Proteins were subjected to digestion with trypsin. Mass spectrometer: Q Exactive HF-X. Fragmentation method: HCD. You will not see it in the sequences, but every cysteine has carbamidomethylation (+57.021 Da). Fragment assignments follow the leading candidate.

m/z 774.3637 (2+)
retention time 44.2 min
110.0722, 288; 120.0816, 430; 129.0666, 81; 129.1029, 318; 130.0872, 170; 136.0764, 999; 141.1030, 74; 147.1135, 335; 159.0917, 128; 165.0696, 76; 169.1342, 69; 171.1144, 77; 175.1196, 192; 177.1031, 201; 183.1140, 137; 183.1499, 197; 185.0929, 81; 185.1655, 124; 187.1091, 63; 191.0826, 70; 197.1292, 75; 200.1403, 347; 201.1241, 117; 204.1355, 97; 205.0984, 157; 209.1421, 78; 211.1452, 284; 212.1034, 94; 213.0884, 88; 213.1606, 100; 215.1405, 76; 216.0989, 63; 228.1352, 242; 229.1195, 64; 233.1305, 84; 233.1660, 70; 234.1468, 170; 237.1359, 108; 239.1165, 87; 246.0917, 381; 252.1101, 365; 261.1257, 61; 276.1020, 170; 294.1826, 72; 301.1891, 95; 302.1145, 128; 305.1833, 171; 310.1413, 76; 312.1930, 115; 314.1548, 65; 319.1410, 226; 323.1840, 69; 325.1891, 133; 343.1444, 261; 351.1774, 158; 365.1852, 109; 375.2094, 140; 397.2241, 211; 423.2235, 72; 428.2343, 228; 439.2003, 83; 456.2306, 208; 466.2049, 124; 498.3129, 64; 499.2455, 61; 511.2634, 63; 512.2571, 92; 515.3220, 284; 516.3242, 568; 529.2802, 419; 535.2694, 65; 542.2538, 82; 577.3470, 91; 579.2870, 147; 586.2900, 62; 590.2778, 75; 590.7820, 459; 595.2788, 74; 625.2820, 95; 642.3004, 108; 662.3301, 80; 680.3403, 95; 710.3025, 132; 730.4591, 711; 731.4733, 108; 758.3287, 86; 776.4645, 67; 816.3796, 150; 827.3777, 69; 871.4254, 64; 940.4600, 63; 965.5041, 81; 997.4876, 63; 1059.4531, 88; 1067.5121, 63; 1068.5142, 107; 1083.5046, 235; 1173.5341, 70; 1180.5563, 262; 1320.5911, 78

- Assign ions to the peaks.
  136.08 imm. Y, 590.78 y9 2+, 120.08 imm. F, 147.11 y1, 129.10 y1-H2O, 1180.56 y9, 1083.50 y8, 177.10 a2, 130.09 y1-NH3, 205.10 b2, 159.09 imm. W, 365.19 y2, 542.25 y8 2+, 310.14 internal PPD, 595.28 y4, 423.22 internal PPDI, 871.43 y6, 586.29 internal PPDIY

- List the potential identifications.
  GFYPPDIYTEW[Dioxidation]K
Estimated probability: 0.90

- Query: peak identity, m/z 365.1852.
  Ion y2 is the peak at m/z 365.1852: the last 2 residues (WK), charge 1+.

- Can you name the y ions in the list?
  y1, y2, y4, y6, y8 and y9.

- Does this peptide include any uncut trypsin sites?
  Count: 0.

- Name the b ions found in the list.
  b2.